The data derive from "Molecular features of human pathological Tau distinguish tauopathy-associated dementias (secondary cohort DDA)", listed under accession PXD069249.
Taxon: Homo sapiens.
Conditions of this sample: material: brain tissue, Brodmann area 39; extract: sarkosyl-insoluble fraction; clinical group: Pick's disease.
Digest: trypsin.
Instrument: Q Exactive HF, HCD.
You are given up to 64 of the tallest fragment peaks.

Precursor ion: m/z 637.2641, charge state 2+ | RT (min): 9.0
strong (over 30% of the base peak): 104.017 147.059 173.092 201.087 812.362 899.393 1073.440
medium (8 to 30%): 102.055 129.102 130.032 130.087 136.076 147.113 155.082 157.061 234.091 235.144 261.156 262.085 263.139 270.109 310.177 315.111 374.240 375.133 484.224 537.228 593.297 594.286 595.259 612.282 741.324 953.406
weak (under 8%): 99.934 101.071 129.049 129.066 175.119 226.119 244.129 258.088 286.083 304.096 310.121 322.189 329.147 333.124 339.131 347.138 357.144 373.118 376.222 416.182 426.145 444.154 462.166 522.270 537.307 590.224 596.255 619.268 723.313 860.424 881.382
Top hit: AEC[+71.0371]SAEQC[+71.0371]YK 99%
Formula: C51H80N14O20S2 | Calculated mass: 1272.5115 Da | Mass error: +1.7 ppm | Bond coverage: 8 of 9 | Protein: NADP-dependent malic enzyme (ME1, P48163) | Position in protein: 413-422 | Species: Homo sapiens | Precursor neutral mass: 1272.514 Da | Order not fixed by the main ion series: A1-E2
Fragment ions:
- y1, 147.113
- y2, 310.177
- y3, 484.224
- y4, 612.282
- y5, 741.324
- y6, 812.362
- y7, 899.393
- y8, 1073.440
- y8^2, 537.228
- b2, 201.087
- b3, 375.133
- b4, 462.166
- y1-H2O, 129.102
- y1-NH3, 130.087
- y4-NH3, 595.259
- y5-H2O, 723.313
- y7-H2O, 881.382
- b4-H2O, 444.154
- a2, 173.092
- a3, 347.138
- internal C[+71.0371]S-CO, 234.091
- internal C[+71.0371]S, 262.085
- internal EC[+71.0371]-H2O, 286.083
- internal EC[+71.0371], 304.096
- internal C[+71.0371]SA-H2O, 315.111
- internal AEQ, 329.147
- internal C[+71.0371]SA, 333.124
- immonium Q, 101.071
- immonium E, 102.055
- immonium Y, 136.076